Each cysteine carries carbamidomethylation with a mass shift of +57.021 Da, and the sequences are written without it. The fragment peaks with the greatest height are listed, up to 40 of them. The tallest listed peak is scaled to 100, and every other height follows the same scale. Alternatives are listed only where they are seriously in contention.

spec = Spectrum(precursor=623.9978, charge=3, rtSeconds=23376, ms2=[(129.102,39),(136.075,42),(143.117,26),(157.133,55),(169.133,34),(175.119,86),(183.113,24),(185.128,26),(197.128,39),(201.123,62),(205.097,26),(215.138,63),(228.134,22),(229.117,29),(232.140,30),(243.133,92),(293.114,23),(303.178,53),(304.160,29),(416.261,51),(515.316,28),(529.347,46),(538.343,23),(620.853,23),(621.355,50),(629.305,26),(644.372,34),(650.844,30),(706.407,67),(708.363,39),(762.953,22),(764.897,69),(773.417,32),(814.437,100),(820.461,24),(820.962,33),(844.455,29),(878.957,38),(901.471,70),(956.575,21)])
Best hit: AIGCNIINIGAEDLIAGR
Match probability: 99%
Runners-up: -
Modified residues: only the fixed ones; Molecular formula: C79H136N24O26S; Calculated monoisotopic mass: 1868.9778 Da; Precursor error: -3.3 ppm; Intensity explained: 33%; Bonds covered: 11 of 17; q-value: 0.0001; Neutral mass: 1868.972 Da; Order taken from the database: A1-I2, G3-I6, I7-I9
Fragment matches: a_2 (157.13), y_1 (175.12), b_2 (185.13), y_2 (232.14), y_3 (303.18), y_4 (416.26), y_5 (529.35), b_6 (629.31), y_6 (644.37), y_7 (773.42), y_8 (844.46), y_9 (901.47)

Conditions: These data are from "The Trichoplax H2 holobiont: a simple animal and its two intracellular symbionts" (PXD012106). The biological source of the sample is Trichoplax sp. H2. The digest was prepared with trypsin. Tandem mass spectra were obtained on Q Exactive by means of HCD fragmentation.